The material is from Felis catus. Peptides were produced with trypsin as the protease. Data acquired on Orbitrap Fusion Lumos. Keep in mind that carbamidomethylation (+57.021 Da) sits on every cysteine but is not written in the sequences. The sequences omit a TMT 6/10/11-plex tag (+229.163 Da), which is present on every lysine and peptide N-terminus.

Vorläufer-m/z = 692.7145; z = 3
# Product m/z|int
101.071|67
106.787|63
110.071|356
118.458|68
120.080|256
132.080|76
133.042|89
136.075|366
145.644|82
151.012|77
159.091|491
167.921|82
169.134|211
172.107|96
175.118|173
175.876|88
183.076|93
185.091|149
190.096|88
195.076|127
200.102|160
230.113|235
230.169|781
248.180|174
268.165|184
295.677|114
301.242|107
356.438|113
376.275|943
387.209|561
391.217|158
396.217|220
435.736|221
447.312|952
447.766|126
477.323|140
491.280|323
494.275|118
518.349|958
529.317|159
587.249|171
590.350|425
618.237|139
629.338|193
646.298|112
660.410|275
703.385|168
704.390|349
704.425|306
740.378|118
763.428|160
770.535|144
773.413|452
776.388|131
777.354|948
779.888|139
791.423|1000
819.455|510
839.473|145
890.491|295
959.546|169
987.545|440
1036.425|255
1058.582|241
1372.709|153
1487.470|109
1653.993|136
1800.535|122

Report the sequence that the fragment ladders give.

The neutral mass is 2075.122 Da for the 3+ precursor at m/z 692.7145.

y ladder, starting at 19.018 for water plus a proton, read from the C-terminus:
y1 376.275: +357.257 = K(+229.16)
y2 447.312: +71.037 = A
y3 518.349: +71.037 = A
y4 704.425: +186.076 = W
y5 819.455: +115.030 = D
y6 890.491: +71.036 = A
Final y -> MH+: 1185.64 = an unassigned stretch

b ions: N-terminus first, starting mass one proton (1.007):
b2 491.280: +490.273 = a mass that would fit F + N, after taking off the terminal +229.16
b3 590.350: +99.070 = V
b4 704.390: +114.040 = N
b5 791.423: +87.033 = S
b7 987.545: +196.122 = a mass that would fit P + V
b8 1058.582: +71.037 = A
b? 1372.709: +314.127 = a mass that would fit Q + W

b 1058.582 plus y 890.491 differs from the neutral mass plus two protons by 128.06 = Q

Result: {490.273}VNS{196.122}AQADWAAK, incomplete where a mass is shown.

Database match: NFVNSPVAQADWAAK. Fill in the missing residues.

Gap 490.273 -> (tmt)-NF (490.274)
Gap 196.122 -> PV (196.121)
Peptide mass: 2075.121 Da (calculated).

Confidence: 99%
Peaks accounted for: 376.275 (y(1)); 447.312 (y(2)); 518.349 (y(3)); 704.425 (y(4)); 819.455 (y(5)); 890.491 (y(6)); 491.280 (b(2)); 590.350 (b(3)); 704.390 (b(4)); 791.423 (b(5)); 987.545 (b(7)); 1058.582 (b(8)); 1372.709 (b(11)); 773.413 (b(5)-H2O); 763.428 (a(5)); 959.546 (a(7)); 172.107 (internal AQ-CO); 185.091 (internal SP); 200.102 (internal AQ); 268.165 (internal PVA); 101.071 (Q immonium); 120.080 (F immonium); 159.091 (W immonium); 230.169 (intact tag)